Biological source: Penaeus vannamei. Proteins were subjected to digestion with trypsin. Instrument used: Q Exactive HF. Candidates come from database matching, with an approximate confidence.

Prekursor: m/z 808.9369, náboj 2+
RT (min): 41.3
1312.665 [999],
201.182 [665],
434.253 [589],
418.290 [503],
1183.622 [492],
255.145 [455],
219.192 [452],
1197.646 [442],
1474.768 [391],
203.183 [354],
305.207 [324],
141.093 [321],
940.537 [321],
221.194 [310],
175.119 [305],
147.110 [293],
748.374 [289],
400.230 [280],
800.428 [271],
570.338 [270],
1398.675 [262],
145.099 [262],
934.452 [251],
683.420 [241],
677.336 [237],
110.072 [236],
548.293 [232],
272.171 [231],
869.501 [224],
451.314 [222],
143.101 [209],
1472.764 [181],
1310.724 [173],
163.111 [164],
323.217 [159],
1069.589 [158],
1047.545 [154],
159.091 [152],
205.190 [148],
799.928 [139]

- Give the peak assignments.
  175.12 → y1 +R
272.17 → y2 +P
400.23 → y4 +GA
570.34 → y6 +AV
683.42 → y7 +L
869.50 → y8 +W
940.54 → y9 +A
1069.59 → y10 +E
1183.62 → y11 +N
434.25 → b1 +[+304.2054]-E
548.29 → b2 +N
677.34 → b3 +E
748.37 → b4 +A
934.45 → b5 +W
1047.55 → b6 +L
255.15 → y2-NH3
799.93 → precursor-H2O++
800.43 → precursor-NH3++
159.09 → Imm-W

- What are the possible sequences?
  [+304.2054]-ENEAWLAVGAPR, probability 99%